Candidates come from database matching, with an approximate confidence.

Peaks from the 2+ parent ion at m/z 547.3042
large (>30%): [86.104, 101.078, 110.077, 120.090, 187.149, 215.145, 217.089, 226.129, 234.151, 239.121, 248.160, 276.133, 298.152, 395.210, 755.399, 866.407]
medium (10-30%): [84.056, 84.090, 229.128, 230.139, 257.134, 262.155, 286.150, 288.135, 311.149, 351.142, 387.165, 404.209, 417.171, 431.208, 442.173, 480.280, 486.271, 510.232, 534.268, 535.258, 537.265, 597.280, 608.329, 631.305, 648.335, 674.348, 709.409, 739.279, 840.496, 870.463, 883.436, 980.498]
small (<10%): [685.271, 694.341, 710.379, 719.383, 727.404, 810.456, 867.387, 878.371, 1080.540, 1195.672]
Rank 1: LPQFGAFVSK
Confidence: 99%
Alternatives: none in contention
Modifications: none
Formula: C53H80N12O13
Mass error: -2.7 ppm
Bonds covered: 6 of 9
Source protein: Exodeoxyribonuclease 7 large subunit (xseA, A0A238GTY0)
Residues: 377-386
Species: Helicobacter pylori
Precursor neutral mass: 1092.594 Da
Residues whose order the peaks leave open: G5-A6, F7-V8, S9-K10
Peak identities: 234.151 = y2, 755.399 = y7, 866.407 = y8-17, 608.329 = y6, 480.280 = y4, 486.271 = b4, 534.268 = y5-17, 597.280 = b6-17, 883.436 = y8, 980.498 = y9

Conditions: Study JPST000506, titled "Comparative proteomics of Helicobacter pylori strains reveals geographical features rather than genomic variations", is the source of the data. The protein sample was treated with trypsin for digestion.